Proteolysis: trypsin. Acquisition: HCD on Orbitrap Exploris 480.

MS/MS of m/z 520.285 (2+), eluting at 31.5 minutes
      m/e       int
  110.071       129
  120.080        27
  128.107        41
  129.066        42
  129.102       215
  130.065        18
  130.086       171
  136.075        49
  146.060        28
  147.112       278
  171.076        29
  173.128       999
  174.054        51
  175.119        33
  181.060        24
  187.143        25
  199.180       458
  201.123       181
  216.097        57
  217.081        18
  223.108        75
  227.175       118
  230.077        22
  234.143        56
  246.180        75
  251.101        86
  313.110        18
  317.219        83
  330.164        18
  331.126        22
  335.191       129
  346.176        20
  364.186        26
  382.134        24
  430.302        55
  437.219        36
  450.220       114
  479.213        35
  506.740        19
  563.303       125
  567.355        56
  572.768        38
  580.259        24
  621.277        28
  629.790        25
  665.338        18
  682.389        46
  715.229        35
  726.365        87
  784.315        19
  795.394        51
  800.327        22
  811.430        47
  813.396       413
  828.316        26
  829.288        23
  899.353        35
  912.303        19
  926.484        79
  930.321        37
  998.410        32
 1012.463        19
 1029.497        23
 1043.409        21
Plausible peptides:
#1 LLSYLDTSK [very strong]
PTMs: none
Measured neutral mass: 1038.555 Da
Marked peaks: 173.128 int LS-CO, 199.180 a2, 813.396 y7, 147.112 y1, 129.102 y1-H2O, 201.123 int LS, 130.086 y1-NH3, 335.191 y3, 563.303 y5, 227.175 b2, 450.220 y4, 726.365 y6, 251.101 int SY, 926.484 y8, 223.108 int SY-CO, 234.143 y2, 795.394 y7-H2O, 136.075 immonium Y, 479.213 int SYLD, 364.186 int LSY, 346.176 int LSY-H2O, 217.081 int DT, 330.164 int LDT